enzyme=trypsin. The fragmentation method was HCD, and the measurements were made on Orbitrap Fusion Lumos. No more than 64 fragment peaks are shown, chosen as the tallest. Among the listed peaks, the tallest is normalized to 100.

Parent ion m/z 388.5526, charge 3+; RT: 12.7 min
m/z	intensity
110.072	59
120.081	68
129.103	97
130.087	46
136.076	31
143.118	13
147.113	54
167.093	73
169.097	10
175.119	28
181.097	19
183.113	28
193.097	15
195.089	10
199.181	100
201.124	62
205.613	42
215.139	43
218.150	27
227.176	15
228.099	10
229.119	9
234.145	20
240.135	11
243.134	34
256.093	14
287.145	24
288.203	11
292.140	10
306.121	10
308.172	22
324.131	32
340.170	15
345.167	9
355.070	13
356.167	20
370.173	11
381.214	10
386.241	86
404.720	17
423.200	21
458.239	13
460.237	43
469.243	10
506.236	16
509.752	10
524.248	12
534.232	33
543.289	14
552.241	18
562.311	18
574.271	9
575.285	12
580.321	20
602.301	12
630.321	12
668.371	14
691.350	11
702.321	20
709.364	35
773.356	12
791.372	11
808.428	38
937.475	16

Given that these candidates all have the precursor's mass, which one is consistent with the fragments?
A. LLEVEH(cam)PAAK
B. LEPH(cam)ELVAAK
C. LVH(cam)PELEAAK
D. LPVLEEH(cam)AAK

(A)
b and y ions with a match: 10 for A, 3 for B, 2 for C and 2 for D.

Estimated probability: 90%
Fragment ions: y1 (147.11) | y2 (218.15) | y4 (386.24) | y5 (580.32) | y6 (709.36) | y7 (808.43) | y7 2+ (404.72) | y8 (937.48) | y8 2+ (469.24) | b2 (227.18) | y1-H2O (129.10) | y1-NH3 (130.09) | y2-NH3 (201.12) | y6-H2O (691.35) | y8-H2O 2+ (460.24) | a2 (199.18) | internal-PAA (240.14) | internal-VEH(cam) (423.20) | internal-EVEH(cam) (552.24) | imm. H (110.07)